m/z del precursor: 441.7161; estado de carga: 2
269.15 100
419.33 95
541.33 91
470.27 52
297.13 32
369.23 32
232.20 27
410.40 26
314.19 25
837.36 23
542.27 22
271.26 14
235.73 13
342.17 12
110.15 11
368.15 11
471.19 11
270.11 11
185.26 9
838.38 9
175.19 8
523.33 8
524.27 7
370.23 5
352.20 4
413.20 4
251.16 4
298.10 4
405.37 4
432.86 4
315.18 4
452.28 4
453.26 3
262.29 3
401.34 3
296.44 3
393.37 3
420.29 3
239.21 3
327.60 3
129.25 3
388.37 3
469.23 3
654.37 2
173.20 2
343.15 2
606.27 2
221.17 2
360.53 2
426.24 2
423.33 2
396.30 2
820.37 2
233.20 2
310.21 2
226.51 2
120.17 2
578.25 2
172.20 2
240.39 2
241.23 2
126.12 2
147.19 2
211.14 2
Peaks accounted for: immonium H = 110.15, y1+ = 175.19, y2+ = 232.20, y4++ = 235.73, y5++ = 271.26, a2+ = 314.19, b2+ = 342.17, y3-NH3+ = 352.20, y3+ = 369.23, y3+ M+1 = 370.23, b3+ = 413.20, precursor-H2O++ = 432.86, y4-H2O+ = 452.28, y4+ = 470.27, y4+ M+1 = 471.19, y5-H2O+ = 523.33, y5+ = 541.33, y5+ M+1 = 542.27, y6+ = 654.37
Top hit: C(nem)LATHGR
Confidence: confident, 99%
Elemental formula: C36H59N13O11S
Precursor mass error: -0.1 ppm
Intensity explained: 46%
Bonds covered: 6 of 6
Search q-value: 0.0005
Taxon: Homo sapiens
Precursor neutral mass: 881.418 Da
Order not fixed by the main ion series: none

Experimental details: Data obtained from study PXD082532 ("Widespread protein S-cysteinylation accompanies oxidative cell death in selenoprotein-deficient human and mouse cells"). Species in the dataset: Homo sapiens and Mus musculus. Sample details: extract: in-gel tryptic digest. The peptides result from digestion with trypsin. The fragmentation method was HCD, and the measurements were made on Orbitrap Fusion Lumos. MS2 resolution: low (0.5 m/z tolerance).